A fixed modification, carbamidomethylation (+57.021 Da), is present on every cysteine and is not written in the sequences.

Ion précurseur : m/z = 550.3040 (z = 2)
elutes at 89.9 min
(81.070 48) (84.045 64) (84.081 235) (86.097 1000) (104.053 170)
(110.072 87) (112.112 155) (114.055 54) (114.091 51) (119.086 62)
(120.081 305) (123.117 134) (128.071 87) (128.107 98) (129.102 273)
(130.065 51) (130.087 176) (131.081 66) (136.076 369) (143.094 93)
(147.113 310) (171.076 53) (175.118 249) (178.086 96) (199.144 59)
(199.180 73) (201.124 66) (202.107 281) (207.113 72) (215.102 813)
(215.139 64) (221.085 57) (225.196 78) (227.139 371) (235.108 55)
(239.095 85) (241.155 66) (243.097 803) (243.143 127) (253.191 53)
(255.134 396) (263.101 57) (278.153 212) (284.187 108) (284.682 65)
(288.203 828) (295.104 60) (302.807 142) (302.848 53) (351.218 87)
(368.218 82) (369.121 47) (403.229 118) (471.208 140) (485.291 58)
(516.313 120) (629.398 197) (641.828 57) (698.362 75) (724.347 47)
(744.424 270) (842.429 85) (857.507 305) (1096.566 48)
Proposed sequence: [+26.0157]-SELDLLDIR, 0.80
Neutral mass: 1098.593 Da
Peak labels: 86.097 is imm. L/I; 288.203 is y2; 215.102 is a2; 243.097 is b2; 857.507 is y7; 744.424 is y6; 175.118 is y1; 629.398 is y5; 471.208 is b4; 516.313 is y4; 403.229 is y3; 84.045 is imm. E-H2O; 114.055 is b1

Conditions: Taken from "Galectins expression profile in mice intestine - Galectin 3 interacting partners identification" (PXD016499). The sample was sourced from Mus musculus. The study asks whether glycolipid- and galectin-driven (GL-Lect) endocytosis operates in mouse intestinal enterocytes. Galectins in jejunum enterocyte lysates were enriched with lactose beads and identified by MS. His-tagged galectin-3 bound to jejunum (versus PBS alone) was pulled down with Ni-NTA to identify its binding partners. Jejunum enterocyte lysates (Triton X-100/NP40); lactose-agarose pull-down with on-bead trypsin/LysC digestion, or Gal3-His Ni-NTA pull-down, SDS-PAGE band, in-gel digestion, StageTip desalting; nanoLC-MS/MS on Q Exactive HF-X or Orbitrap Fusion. Sample conditions: strain: C57BL/6; material: jejunum enterocytes. Digestion enzyme: trypsin. MS2 fragmentation method: HCD.